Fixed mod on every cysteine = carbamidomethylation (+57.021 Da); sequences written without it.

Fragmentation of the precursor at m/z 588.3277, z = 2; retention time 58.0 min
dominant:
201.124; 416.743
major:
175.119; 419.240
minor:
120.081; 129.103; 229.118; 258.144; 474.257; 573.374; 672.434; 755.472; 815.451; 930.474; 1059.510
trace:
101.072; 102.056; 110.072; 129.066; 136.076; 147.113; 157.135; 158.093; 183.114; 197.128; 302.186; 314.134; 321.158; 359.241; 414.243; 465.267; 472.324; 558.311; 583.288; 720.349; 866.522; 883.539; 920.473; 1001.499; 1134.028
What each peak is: 175.119 y1 +R, 359.241 y3 +AI, 472.324 y4 +I, 573.374 y5 +T, 672.434 y6 +V, 229.118 b2 +DL, 158.093 y1-NH3, 755.472 y7-CH4SO, 883.539 y8-CH4SO, 465.267 y8-H2O²⁺, 201.124 a2, 101.072 Q immonium
Suggested sequence: DLQM[Oxidation]VTIAIR, 99%
Modified residues: oxidation on M4 | Calculated monoisotopic mass: 1174.6380 Da | Mass error: +2.4 ppm | Bonds covered: 6 of 9 | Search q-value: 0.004 | Source protein: Prohibitin (PHATRDRAFT_12799, B7G0J8) | Taxon: Phaeodactylum tricornutum | Precursor neutral mass: 1174.641 Da | Residues the ladder does not order: D1-L2, Q3-M4, A8-I9

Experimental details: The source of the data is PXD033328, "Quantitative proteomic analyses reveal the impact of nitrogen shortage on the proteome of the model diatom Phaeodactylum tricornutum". Taxonomy: Phaeodactylum tricornutum. Digestion was done with trypsin. Fragmentation: HCD; instrument: Q Exactive HF.